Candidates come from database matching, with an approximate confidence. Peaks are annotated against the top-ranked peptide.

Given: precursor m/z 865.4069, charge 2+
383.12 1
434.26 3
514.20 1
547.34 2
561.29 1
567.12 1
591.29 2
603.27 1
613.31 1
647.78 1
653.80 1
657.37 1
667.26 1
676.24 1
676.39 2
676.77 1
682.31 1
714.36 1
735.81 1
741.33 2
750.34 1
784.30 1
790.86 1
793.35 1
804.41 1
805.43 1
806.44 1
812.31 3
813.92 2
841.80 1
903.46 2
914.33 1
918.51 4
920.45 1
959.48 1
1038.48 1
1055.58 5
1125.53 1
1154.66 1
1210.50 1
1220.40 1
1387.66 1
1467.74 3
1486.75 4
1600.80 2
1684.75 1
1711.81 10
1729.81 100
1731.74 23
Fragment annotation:
434.26  y4
547.34  y5 +L
676.39  y6 +E
805.43  y7 +E
918.51  y8 +L
1055.58  y9 +H
1154.66  y10 +V
1600.80  y14
812.31  b7
1467.74  y13-H2O
1729.81  parent
What it could be:
* EDSDEVHLEELSLSK | very likely, 90%
Modified residues: none
Chemical formula: C72H116N18O31
Mass error: -3.5 ppm
Bond coverage: 8 of 14
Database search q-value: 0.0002
Protein: Lymphocyte-specific protein 1 (LSP1, P33241)
Protein positions: 128-142
Protein's organism: Homo sapiens

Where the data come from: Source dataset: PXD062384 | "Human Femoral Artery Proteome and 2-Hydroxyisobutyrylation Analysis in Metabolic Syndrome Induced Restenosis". The specimen is from Homo sapiens. Protein digestion was performed with trypsin. Data acquired on timsTOF Pro. Multiply charged fragments may be listed at their singly charged m/z, since the data were charge-deconvoluted.